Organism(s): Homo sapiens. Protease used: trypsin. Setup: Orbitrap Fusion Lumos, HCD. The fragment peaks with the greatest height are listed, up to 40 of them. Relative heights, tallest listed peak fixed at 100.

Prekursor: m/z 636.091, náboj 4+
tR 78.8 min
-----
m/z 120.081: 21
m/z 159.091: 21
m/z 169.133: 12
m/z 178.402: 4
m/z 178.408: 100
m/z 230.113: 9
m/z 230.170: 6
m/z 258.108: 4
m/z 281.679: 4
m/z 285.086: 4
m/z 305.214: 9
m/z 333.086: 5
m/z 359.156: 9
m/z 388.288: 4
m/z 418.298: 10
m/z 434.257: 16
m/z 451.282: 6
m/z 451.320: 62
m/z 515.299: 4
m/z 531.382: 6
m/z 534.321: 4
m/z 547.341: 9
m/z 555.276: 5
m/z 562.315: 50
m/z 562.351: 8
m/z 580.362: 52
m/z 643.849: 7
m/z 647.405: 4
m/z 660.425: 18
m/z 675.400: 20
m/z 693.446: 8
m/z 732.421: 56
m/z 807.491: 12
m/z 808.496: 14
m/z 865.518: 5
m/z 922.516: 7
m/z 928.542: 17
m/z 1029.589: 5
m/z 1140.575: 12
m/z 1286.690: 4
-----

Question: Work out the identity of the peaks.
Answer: y1 +K(+304.21) = 451.320, y2 +E = 580.362, y3 +L = 693.446, y4 +N = 807.491, y5 +D = 922.516, b1 +(+304.21)-E = 434.257, b2 +Q = 562.315, b3 +L = 675.400, b4 +G = 732.421, b6 +PV = 928.542, b7 +T = 1029.589, b9 +QE = 1286.690, y2-H2O = 562.351, y2-H2O^2 = 281.679, a2 = 534.321, a3 = 647.405, int(TQ) = 230.113, int(QE) = 258.108, int(TQE) = 359.156, int(PVTQE) = 555.276, imm F = 120.081, imm W = 159.091, cleaved tag = 305.214

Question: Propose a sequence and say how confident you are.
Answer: (+304.21)-EQLGPVTQEFWDNLEK(+304.21), high, 99%